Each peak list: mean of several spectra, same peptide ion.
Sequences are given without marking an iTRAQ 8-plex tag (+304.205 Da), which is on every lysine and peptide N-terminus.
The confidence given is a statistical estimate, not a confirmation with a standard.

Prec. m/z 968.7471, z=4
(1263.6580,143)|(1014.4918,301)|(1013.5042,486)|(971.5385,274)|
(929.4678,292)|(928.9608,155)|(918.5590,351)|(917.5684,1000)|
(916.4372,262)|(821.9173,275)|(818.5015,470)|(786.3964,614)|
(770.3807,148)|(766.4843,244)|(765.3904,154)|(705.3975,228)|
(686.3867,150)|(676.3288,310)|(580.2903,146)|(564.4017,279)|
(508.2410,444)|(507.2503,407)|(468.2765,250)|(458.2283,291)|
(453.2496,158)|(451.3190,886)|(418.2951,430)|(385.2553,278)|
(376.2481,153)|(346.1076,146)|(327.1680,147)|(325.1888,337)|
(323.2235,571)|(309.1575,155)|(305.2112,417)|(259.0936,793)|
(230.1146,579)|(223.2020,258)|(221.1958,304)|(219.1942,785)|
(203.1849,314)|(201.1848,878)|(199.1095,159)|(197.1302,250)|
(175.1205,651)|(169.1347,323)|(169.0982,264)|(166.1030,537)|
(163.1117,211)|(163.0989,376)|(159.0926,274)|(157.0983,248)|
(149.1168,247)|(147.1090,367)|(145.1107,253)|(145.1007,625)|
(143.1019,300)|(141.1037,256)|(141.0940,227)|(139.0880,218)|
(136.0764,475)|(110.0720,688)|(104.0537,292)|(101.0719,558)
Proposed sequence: EAEGSHIMLGAQNVDLN(deam)LSGAFTGETSAAMLK
Assignment confidence: tentative
What each peak is: 101.07 = imm(Q); 104.05 = imm(M); 110.07 = imm(H); 305.21 = tag ion; 451.32 = y1; 458.23 = b6^2; 564.40 = y2; 580.29 = b8^2; 766.48 = y4; 821.92 = b13^2; 928.96 = b15^2; 929.47 = b15^2 isotope

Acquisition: Sampled organism(s): Escherichia coli. Fragmentation: HCD.